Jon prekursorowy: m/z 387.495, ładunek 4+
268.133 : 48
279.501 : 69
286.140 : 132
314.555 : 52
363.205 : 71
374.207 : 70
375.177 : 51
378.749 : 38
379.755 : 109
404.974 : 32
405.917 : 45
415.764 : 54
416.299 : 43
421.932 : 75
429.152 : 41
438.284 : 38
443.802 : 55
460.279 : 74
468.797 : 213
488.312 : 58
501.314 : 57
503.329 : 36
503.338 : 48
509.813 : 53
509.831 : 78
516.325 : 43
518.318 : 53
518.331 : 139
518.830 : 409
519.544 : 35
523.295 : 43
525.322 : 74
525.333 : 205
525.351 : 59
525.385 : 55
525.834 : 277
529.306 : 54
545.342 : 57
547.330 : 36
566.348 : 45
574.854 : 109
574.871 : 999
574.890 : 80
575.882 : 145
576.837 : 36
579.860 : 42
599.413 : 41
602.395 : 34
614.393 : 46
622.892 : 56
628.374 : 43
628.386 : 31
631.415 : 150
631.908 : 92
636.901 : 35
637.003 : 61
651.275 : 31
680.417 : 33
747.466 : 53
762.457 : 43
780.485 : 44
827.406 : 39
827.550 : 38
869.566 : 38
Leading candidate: LGDIVYKRVSKRI
Estimated probability: 0.99
Runners-up: none
PTMs: none
Intensity explained: 37%
Backbone bonds with an ion: 8 of 12
From protein: Fatty acid-binding protein, liver (Fabp1, P12710)
Location: 115-127
Protein's organism: Mus musculus
Observed mass: 1545.951 Da
Order taken from the database: L1-D3, K11-I13
What each peak is: 574.871: y9(2+), 525.333: y8(2+), 631.415: y10(2+), 286.140: b3, 379.755: y6(2+), 622.892: y10-17(2+), 443.802: y7(2+), 268.133: b3-18, 566.348: y9-17(2+), 416.299: y3, 516.325: y8-18(2+), 869.566: y7-17, 503.329: y4, 602.395: y5, 680.417: y11-17(2+)

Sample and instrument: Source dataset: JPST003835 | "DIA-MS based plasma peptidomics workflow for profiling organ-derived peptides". Species sampled: Mus musculus. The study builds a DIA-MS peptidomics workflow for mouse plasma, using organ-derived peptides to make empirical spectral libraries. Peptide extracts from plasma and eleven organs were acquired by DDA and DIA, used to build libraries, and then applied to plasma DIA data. The sample: material: liver; extract: endogenous peptide extract. The peptides were analyzed without enzymatic digestion. Analysis was carried out on timsTOF HT.